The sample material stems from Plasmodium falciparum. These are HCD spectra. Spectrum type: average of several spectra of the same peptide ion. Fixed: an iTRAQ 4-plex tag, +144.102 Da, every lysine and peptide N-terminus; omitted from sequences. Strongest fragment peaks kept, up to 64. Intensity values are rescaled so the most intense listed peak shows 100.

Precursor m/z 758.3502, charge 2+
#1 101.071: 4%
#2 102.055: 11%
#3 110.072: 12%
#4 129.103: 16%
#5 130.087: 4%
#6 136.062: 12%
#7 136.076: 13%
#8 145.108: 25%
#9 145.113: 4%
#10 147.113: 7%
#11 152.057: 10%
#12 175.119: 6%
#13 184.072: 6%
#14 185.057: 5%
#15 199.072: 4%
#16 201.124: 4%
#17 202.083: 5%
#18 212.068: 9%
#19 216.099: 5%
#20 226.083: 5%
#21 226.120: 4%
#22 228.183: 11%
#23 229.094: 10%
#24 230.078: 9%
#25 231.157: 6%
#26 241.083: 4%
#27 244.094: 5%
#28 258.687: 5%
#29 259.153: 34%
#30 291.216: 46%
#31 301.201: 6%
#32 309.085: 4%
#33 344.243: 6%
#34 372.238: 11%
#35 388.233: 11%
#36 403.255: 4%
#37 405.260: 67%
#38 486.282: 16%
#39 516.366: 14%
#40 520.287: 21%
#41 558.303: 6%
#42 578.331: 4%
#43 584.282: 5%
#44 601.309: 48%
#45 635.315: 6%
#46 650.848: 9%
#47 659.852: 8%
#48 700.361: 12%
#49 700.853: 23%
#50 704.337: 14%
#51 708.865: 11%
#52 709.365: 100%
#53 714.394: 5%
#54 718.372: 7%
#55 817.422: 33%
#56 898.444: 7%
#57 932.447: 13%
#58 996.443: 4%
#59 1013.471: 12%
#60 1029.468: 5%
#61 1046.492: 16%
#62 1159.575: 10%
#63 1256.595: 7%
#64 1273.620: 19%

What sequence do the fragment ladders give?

Precursor at m/z 758.3502 and 2+, hence neutral mass 1514.686 Da.

Here is the y series, read from the C-terminus and starting from water plus a proton (19.018):
y1 291.216: +272.198 = K(+144.10)
y2 405.260: +114.044 = N
y3 520.287: +115.027 = D
y4 635.315: +115.028 = D
Taking the last y ion from MH+ leaves 880.38 = a stretch that the mass alone does not identify

The b-ion series, read from the N-terminus, with a start of 1.007 (one proton):
b1 259.153: +258.146 = N with the terminal +144.10
b2 372.238: +113.085 = L/I
b3 486.282: +114.044 = N
b4 601.309: +115.027 = D
b5 714.394: +113.085 = L/I

Across the two ladders, b 714.394 to the complement of y 635.315: 166.99 = S(+79.97)

The peptide that matches is NLNDIS[+79.9663]DDNK, with a calculated mass of 1514.686 Da. The ladders do not distinguish L from I.

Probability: 0.99
Fragment matches: 709.365 p-H3PO4++ | 405.260 y2 | 601.309 b4 | 291.216 y1 | 259.153 b1 | 817.422 y6-H3PO4 | 145.108 intact tag | 520.287 y3 | 486.282 b3 | 1046.492 y8-H3PO4 | 704.337 y5-H3PO4 | 932.447 y7-H3PO4 | 1013.471 b8-H3PO4 | 372.238 b2 | 388.233 y2-NH3 | 1159.575 y9-H3PO4 | 230.078 int ND | 898.444 b7-H3PO4 | 231.157 a1 | 344.243 a2 | 635.315 y4 | 584.282 b4-NH3 | 714.394 b5 | 202.083 int ND-CO